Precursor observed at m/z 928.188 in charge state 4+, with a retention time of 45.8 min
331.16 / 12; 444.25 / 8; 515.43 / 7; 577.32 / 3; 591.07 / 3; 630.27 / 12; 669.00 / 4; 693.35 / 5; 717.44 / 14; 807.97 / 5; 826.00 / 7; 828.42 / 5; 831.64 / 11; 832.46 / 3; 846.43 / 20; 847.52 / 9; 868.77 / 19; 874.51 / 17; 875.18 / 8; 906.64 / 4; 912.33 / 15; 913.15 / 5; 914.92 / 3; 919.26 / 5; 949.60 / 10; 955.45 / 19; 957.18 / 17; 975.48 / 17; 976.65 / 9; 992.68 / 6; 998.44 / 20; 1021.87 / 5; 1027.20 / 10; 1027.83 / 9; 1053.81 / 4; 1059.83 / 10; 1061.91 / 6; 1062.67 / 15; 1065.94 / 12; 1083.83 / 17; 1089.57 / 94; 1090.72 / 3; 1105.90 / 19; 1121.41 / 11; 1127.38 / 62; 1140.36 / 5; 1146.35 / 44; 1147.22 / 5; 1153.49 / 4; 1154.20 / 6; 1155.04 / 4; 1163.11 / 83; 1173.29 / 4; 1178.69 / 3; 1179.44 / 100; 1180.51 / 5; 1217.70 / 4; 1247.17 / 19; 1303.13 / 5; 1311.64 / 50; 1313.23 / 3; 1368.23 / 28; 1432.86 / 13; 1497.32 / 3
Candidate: [+229.1629]-ITFPGC[+57.0215]FTN[+0.9840]TC[+57.0215]C[+57.0215]SHPLSNPAELEESDALGVR
Certainty: 75%
Also possible: [+229.1629]-ITFPGC[+57.0215]FTNTC[+57.0215]C[+57.0215]SHPLSN[+0.9840]PAELEESDALGVR [10%]
Localization is not certain.
Source protein: Isopentenyl-diphosphate Delta-isomerase 1 (IDI1, Q13907); Position in protein: 75-105; Organism: Homo sapiens; Precursor neutral mass: 3708.723 Da
Annotated peaks (first sequence):
331.16 / 12 (y3); 444.25 / 8 (none); 515.43 / 7 (y5); 577.32 / 3 (none); 591.07 / 3 (none); 630.27 / 12 (y6); 669.00 / 4 (none); 693.35 / 5 (y13++); 717.44 / 14 (y7); 807.97 / 5 (none); 826.00 / 7 (none); 828.42 / 5 (y8-H2O); 831.64 / 11 (none); 832.46 / 3 (none); 846.43 / 20 (y8); 847.52 / 9 (y8 M+1); 868.77 / 19 (none); 874.51 / 17 (none); 875.18 / 8 (none); 906.64 / 4 (none); 912.33 / 15 (none); 913.15 / 5 (none); 914.92 / 3 (none); 919.26 / 5 (none); 949.60 / 10 (none); 955.45 / 19 (none); 957.18 / 17 (none); 975.48 / 17 (y9); 976.65 / 9 (y9 M+1); 992.68 / 6 (none); 998.44 / 20 (none); 1021.87 / 5 (none); 1027.20 / 10 (none); 1027.83 / 9 (none); 1053.81 / 4 (none); 1059.83 / 10 (none); 1061.91 / 6 (none); 1062.67 / 15 (b16++); 1065.94 / 12 (none); 1083.83 / 17 (none); 1089.57 / 94 (y29+++); 1090.72 / 3 (none); 1105.90 / 19 (b17++); 1121.41 / 11 (none); 1127.38 / 62 (none); 1140.36 / 5 (none); 1146.35 / 44 (none); 1147.22 / 5 (none); 1153.49 / 4 (b8); 1154.20 / 6 (b18-H2O++); 1155.04 / 4 (none); 1163.11 / 83 (b18++); 1173.29 / 4 (none); 1178.69 / 3 (none); 1179.44 / 100 (none); 1180.51 / 5 (none); 1217.70 / 4 (y11); 1247.17 / 19 (b20++); 1303.13 / 5 (none); 1311.64 / 50 (b21++); 1313.23 / 3 (none); 1368.23 / 28 (b22++); 1432.86 / 13 (b23++); 1497.32 / 3 (b24++)

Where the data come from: Source organism: Homo sapiens. Lysates reduced (TCEP), alkylated (iodoacetamide), SP3 on-bead Lys-C/trypsin digestion, TMT labelling, pooling, high-pH reversed-phase fractionation into 24 fractions; LC-MS/MS with FAIMS on Orbitrap Fusion. Conditions of this sample: material: cell line lysate. Enzyme: trypsin. For these measurements the instrument was Orbitrap Fusion and fragmentation was done by CID. Fragments were measured at unit resolution, so match them within 0.5 m/z.